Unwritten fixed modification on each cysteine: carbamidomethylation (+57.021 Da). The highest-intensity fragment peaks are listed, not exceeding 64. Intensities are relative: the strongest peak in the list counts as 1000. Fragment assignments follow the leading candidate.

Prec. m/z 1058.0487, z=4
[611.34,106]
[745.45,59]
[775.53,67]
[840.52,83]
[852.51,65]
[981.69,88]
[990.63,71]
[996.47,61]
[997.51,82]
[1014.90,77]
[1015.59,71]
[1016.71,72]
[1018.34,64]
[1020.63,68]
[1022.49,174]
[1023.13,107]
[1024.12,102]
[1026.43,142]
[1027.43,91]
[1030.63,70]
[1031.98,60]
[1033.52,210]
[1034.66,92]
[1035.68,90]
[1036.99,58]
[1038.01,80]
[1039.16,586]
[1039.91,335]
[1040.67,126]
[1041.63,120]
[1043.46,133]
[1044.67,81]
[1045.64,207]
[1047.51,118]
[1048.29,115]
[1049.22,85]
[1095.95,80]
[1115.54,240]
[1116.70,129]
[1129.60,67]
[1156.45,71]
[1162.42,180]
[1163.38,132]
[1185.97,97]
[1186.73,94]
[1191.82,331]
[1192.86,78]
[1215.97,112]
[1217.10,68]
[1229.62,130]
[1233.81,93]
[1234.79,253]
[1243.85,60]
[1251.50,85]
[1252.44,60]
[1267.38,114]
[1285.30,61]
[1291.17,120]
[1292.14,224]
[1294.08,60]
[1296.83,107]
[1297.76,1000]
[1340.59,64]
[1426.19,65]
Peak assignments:
mz,ion
1039.16,b29(3+)
1115.54,y10
1162.42,b33(3+) or y32(3+)
1116.70,y10+i
1215.97,y21(2+)
1251.50,y22(2+)
1243.85,y11
Best candidate: TAEEVKSTVNTAVALTLACFGTQREGNHKPGTDYLKPPK (prob. 90%)
Mods: only the fixed ones | Formula: C184H298N52O60S | Calculated mass: 4228.1587 Da | Precursor mass error: +1.7 ppm | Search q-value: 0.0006 | Protein match: Arginase-1 (Arg1, Q61176) | Taxon: Mus musculus | Neutral mass: 4228.166 Da | Residues whose order the peaks leave open: T1-L17, C19-H28, P30-K39

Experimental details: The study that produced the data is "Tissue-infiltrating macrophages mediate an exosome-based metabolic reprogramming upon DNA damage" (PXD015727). The biological source of the sample is Mus musculus. Recorded for this sample: run type: fraction series; material: bone marrow-derived macrophage conditioned medium; medium: serum-free medium; time: 24 hours culture; extract: SDS-PAGE gel slices, in-gel trypsin digest. Peptides were produced with trypsin as the protease. Note that the instrument was LTQ Orbitrap. Fragments were measured at unit resolution, so match them within 0.5 m/z.